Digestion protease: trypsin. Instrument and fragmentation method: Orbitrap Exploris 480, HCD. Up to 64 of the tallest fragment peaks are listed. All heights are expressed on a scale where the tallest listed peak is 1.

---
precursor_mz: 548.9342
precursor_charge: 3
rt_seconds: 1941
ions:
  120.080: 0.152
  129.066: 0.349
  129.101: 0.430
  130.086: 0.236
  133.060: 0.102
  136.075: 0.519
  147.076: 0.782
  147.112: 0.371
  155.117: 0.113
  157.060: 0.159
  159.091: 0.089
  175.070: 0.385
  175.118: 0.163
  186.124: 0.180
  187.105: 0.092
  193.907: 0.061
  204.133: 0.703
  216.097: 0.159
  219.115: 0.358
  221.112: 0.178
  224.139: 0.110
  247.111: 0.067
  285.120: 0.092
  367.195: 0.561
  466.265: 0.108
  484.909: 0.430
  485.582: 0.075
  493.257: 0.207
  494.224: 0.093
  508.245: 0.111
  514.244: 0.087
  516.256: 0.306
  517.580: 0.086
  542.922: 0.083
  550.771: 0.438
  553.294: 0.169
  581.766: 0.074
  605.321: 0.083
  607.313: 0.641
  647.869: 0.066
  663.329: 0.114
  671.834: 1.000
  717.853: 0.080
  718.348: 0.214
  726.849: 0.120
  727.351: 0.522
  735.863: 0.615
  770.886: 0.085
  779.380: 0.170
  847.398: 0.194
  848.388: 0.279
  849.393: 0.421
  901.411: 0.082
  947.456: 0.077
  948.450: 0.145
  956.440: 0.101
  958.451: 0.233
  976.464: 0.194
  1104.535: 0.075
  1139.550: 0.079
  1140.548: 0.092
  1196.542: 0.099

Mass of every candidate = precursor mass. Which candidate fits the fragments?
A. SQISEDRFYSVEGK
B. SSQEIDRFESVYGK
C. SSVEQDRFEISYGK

Answer: B
b and y ions that find a matching peak: 6 for A, 12 for B and 6 for C.

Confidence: firm, 99%
Ions assigned: y1 = 147.112, y2 = 204.133, y3 = 367.195, y4 = 466.265, y5 = 553.294, y8²⁺ = 493.257, y9²⁺ = 550.771, y10²⁺ = 607.313, y11²⁺ = 671.834, y12²⁺ = 735.863, y13²⁺ = 779.380, b2 = 175.070, y1-H2O = 129.101, y1-NH3 = 130.086, y2-H2O = 186.124, y2-NH3 = 187.105, y12-H2O²⁺ = 726.849, y12-NH3²⁺ = 727.351, b2-H2O = 157.060, b3-H2O = 285.120, a2 = 147.076, precursor-H2O³⁺ = 542.922, SQ internal = 216.097, imm. F = 120.080, imm. Y = 136.075